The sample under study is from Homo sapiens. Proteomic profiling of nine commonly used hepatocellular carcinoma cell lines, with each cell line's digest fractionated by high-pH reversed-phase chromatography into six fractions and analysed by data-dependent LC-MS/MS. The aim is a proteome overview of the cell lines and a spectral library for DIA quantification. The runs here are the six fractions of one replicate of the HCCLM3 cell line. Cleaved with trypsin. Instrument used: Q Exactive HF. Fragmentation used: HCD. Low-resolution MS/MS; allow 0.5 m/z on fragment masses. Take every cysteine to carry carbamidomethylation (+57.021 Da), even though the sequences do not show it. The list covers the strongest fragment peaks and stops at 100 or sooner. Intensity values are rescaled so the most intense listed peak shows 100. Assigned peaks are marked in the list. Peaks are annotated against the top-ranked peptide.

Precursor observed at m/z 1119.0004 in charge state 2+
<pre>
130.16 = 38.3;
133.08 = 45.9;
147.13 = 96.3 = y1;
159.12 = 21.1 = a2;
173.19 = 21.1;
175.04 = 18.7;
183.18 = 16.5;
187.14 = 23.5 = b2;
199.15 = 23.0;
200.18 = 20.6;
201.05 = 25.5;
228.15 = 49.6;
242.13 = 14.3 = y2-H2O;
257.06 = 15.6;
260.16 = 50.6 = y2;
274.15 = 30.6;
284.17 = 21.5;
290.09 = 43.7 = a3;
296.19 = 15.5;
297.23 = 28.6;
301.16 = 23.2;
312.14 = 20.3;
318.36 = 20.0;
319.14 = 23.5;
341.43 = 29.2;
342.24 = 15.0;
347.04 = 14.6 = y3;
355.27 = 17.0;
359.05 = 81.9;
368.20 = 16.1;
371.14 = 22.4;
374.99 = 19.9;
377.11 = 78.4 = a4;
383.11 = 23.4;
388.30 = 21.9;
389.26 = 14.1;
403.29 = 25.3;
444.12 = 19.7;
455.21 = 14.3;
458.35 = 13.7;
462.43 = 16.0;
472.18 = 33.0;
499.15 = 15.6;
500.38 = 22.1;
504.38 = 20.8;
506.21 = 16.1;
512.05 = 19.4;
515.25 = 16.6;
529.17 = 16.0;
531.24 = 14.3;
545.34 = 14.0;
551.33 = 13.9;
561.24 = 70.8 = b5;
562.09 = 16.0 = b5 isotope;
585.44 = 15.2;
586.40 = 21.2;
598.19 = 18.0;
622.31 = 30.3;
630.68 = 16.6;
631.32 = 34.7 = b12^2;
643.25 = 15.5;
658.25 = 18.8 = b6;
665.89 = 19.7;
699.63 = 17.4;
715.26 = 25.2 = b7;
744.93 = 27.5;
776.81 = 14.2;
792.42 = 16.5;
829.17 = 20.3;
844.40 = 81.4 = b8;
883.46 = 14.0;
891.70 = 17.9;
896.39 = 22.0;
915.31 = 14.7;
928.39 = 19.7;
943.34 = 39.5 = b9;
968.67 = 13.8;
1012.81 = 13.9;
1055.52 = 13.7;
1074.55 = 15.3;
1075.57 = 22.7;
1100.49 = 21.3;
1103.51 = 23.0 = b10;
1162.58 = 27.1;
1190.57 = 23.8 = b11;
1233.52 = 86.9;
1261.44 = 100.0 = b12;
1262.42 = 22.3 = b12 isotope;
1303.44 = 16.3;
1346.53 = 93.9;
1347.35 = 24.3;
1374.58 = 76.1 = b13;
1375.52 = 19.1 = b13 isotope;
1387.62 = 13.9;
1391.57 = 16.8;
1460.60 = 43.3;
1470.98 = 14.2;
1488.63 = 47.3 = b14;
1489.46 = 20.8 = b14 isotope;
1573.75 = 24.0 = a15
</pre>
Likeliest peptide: GEMSRPGEVCSALNLCESLQ (0.99)
Precursor error: -2.7 ppm
Share of listed intensity explained: 36%
Protein: Prosaposin (PSAP, P07602)
Residues: 123-142
Taxon: Homo sapiens
Order not fixed by the main ion series: G1-E2, M3-R5, L15-E17